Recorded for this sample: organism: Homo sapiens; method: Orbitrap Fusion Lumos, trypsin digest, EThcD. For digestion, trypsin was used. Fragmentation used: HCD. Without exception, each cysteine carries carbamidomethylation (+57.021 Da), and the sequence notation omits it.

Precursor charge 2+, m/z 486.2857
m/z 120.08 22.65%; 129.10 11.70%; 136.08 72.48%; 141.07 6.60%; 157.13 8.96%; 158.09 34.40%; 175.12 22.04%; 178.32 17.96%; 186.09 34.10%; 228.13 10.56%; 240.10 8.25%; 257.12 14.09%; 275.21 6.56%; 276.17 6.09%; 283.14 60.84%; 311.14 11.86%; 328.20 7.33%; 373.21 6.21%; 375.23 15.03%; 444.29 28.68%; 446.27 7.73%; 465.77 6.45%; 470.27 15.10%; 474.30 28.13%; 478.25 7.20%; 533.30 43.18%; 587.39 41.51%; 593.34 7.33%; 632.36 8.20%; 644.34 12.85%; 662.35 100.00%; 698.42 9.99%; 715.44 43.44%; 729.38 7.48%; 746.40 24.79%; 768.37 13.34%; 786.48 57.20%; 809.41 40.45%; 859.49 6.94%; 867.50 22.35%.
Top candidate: NAAQLVVTR (99%)
PTMs: none | Elemental formula: C41H74N14O13 | Theoretical neutral mass: 970.5560 Da | Mass error: +0.9 ppm | Matched intensity: 35% | Backbone bonds with an ion: 7 of 8 | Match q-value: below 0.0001 | Order taken from the database: N1-A2
Peak annotations:
m/z 120.08 22.65% unknown; 129.10 11.70% unknown; 136.08 72.48% unknown; 141.07 6.60% unknown; 157.13 8.96% unknown; 158.09 34.40% a2; 175.12 22.04% y1; 178.32 17.96% unknown; 186.09 34.10% b2; 228.13 10.56% unknown; 240.10 8.25% b3-NH3; 257.12 14.09% b3; 275.21 6.56% unknown; 276.17 6.09% y2; 283.14 60.84% unknown; 311.14 11.86% unknown; 328.20 7.33% unknown; 373.21 6.21% unknown; 375.23 15.03% y3; 444.29 28.68% unknown; 446.27 7.73% unknown; 465.77 6.45% unknown; 470.27 15.10% unknown; 474.30 28.13% y4; 478.25 7.20% unknown; 533.30 43.18% unknown; 587.39 41.51% y5; 593.34 7.33% unknown; 632.36 8.20% unknown; 644.34 12.85% unknown; 662.35 100.00% unknown; 698.42 9.99% y6-NH3; 715.44 43.44% y6; 729.38 7.48% unknown; 746.40 24.79% unknown; 768.37 13.34% unknown; 786.48 57.20% y7; 809.41 40.45% unknown; 859.49 6.94% unknown; 867.50 22.35% unknown.
Probable co-eluting peptide: YFESTVAR, 2+, precursor 486.74. Ions: 311.14 = b2, 446.27 = y4, 533.30 = y5, 662.35 = y6, 809.41 = y7